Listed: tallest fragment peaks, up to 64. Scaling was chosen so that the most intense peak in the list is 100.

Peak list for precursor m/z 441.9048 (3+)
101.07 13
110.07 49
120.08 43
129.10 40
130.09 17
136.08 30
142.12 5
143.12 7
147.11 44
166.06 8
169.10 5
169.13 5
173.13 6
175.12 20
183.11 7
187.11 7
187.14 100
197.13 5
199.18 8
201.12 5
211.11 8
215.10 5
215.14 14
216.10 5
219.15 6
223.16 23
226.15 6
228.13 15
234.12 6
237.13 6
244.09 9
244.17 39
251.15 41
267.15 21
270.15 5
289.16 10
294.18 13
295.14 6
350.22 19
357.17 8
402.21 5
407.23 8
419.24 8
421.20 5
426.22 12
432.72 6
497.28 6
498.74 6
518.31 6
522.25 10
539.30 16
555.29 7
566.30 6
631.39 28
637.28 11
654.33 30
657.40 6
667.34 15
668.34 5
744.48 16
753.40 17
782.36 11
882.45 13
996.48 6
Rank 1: TILNEVDLHNR (confidence 99%)
Modifications: none | Calculated monoisotopic mass: 1322.6943 Da | Precursor error: -1.3 ppm | Order not shown by the fragments: T1-I2
Ion assignments: 175.12 = y1 | 289.16 = y2 | 426.22 = y3 | 539.30 = y4 | 270.15 = y4++ | 654.33 = y5 | 753.40 = y6 | 882.45 = y7 | 996.48 = y8 | 498.74 = y8++ | 555.29 = y9++ | 215.14 = b2 | 432.72 = y7-H2O++ | 197.13 = b2-H2O | 187.14 = a2 | 357.17 = LNE internal | 110.07 = immonium H

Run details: The sample was prepared from Maribacter sp. MAR_2009_72. Experimental condition: strain: MAR_2009_72 (DSM 29384); material: cells; medium: HaHa_100V with 0.3 g/L casamino acids; treatment: galactose; dose: 2 g/L; time: harvest at OD600 0.25. Digest: trypsin. Tandem mass spectra were obtained on Q Exactive HF by means of HCD fragmentation.